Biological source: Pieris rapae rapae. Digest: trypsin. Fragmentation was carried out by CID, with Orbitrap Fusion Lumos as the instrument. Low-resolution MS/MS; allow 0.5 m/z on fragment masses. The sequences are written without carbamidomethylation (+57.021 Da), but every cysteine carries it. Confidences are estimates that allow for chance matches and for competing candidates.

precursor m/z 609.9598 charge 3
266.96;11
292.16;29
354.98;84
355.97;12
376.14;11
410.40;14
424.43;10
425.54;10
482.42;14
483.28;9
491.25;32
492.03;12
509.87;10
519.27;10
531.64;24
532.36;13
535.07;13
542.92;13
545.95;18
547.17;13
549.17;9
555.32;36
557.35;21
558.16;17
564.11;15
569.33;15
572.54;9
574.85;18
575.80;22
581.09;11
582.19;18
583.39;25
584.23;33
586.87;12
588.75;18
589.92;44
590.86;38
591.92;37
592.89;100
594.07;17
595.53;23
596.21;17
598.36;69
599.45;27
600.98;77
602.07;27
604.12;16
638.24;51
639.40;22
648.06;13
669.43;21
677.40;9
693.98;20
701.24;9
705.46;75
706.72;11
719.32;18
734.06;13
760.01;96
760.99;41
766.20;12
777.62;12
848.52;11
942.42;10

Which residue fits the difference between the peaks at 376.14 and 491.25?
The difference is 115.11, which corresponds to aspartate (D), residue mass 115.03.

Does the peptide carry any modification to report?
No, none to report.

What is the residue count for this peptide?
Its length is 16 residues.

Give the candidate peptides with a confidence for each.
YQGWLAGANTQFDTQK [0.99]

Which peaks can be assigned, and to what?
638.24 y5
555.32 y10^2
491.25 y4
292.16 b2
639.40 y5 iso1
669.43 b12^2
719.32 b6
604.12 precursor-H2O^3
766.20 y6
777.62 b14^2
376.14 y3
424.43 b8^2

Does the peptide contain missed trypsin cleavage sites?
None.

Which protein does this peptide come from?
Voltage-dependent anion-selective channel protein 3 (PIBRA_LOCUS2000, A0A9P0T4I5, Pieris brassicae), residues 192 to 207; the same sequence is also encoded elsewhere (other genes: 1).